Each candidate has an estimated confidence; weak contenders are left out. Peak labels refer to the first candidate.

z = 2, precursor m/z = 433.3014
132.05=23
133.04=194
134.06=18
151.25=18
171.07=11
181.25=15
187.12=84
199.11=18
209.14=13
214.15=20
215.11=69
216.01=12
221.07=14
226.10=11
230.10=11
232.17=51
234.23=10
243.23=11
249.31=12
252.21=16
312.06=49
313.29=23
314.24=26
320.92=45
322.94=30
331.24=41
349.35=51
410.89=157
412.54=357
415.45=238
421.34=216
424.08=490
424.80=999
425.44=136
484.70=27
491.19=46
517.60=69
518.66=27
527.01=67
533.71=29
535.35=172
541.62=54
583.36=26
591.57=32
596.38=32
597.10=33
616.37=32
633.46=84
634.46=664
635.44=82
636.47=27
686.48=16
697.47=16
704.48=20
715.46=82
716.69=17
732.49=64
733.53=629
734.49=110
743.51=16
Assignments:
349.35	y3+ +PTK[+4.0251]
535.35	y5+ +VS
634.46	y6+ +V
733.53	y7+ +V
232.17	b2+ +K[+4.0251]V
715.46	b7+
616.37	y6-H2O+
314.24	b3-NH3+
596.38	b6-H2O+
424.08	parent-H2O++
635.44	y6+ isotope
734.49	y7+ isotope
Matches:
1. K[+4.0251]VVVSPTK[+4.0251] | 0.99
Molecular formula: C39H64[2H]8N10O11
Calculated mass: 864.5884 Da
Precursor error: -0.2 ppm
Intensity explained: 41%
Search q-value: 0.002
Protein: Nucleolin (NCL, P19338)
Protein positions: 63-70
Measured neutral mass: 864.588 Da
Stretches of unproven order: V4-S5, P6-T7

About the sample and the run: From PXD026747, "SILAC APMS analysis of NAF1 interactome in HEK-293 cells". The sample is from Homo sapiens. Affinity purification of GFP-tagged H/ACA RNP proteins (NAF1, NHP2, GAR1) from inducible HEK293 cells with SILAC labelling against control cells without the tagged protein. The aim is to map the interactome and the assembly intermediates of box H/ACA RNPs. Protease: trypsin. The measurements were made on LTQ Orbitrap Elite. Fragments were measured at unit resolution, so match them within 0.5 m/z.